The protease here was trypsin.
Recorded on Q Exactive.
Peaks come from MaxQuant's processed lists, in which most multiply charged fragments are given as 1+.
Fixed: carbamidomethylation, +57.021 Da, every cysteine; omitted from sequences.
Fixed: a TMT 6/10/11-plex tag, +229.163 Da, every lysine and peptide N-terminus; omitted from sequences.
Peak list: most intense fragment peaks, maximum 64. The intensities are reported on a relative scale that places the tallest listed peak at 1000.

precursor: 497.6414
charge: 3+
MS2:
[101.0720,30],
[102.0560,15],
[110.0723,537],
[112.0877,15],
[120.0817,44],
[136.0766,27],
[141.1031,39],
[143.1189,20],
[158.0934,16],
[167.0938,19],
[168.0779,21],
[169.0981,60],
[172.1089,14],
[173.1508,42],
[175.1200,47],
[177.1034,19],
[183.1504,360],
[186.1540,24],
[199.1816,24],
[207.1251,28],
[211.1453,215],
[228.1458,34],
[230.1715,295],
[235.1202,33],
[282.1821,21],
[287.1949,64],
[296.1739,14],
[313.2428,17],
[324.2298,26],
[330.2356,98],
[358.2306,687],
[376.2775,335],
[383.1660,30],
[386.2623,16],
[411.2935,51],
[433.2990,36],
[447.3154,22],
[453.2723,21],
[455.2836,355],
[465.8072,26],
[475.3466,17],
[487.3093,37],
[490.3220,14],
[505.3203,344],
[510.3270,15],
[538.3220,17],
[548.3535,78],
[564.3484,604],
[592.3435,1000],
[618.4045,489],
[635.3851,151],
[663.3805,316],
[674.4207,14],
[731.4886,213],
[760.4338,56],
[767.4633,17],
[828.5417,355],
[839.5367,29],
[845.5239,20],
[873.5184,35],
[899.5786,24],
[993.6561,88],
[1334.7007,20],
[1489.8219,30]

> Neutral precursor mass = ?
With 1.00728 as the proton mass, (m/z − 1.00728) × 3 = 1489.902 Da.

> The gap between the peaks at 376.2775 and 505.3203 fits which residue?
The spacing of 129.0428 matches glutamate (E), whose residue mass is 129.0426.

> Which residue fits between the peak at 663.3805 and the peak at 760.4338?
For a gap of 97.0533, the match is proline (P), with residue mass 97.0528.

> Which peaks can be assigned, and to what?
y1 +K: 376.28
y2 +E: 505.32
y3 +L: 618.40
y4 +L: 731.49
y5 +P: 828.54
y6 +A: 899.58
b1 +G: 287.19
b2 +A: 358.23
b3 +P: 455.28
b4 +H: 592.34
b5 +A: 663.38
b6 +P: 760.43
b7 +L: 873.52
y2-18: 487.31
a2: 330.24
a4: 564.35
a5: 635.39
a7: 845.52
internal AP-28: 141.10
internal AP: 169.10
internal PL-28: 183.15
internal PH-28: 207.13
internal PL: 211.15
internal PH: 235.12
internal APL: 282.18
internal PLL: 324.23
internal PLLE: 453.27
Imm-E: 102.06
Imm-H: 110.07
intact tag: 230.17

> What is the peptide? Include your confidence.
1) GAPHAPLLEK (0.99)

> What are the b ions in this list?
b1, b2, b3, b4, b5, b6 and b7.